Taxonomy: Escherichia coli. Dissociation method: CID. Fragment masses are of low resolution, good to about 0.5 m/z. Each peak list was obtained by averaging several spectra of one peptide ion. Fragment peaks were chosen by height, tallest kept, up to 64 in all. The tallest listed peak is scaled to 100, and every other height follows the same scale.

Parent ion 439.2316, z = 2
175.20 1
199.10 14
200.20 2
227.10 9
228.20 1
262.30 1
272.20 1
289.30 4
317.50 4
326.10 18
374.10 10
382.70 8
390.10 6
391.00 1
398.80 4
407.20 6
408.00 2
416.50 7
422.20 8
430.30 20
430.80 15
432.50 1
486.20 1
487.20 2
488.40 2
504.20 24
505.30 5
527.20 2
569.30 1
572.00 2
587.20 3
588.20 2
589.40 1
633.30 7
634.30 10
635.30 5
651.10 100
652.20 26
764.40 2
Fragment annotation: y_3 = 390.10, y_4 = 504.20, y_5 = 651.10, y_5++ = 326.10, y_6 = 764.40, y_6++ = 382.70, b_2 = 227.10, b_3 = 374.10, y_5-H2O = 633.30, a_2 = 199.10, parent-H2O++ = 430.30, y_3 iso1 = 391.00, y_4 iso1 = 505.30, y_5 iso1 = 652.20
Proposed sequence: LIM[+15.9949]NTNR - 0.99
Modified residues: oxidation on M3
Elemental formula: C35H64N12O12S
Calculated monoisotopic mass: 876.4487 Da
Organism: Escherichia coli
Order not fixed by the main ion series: T5-R7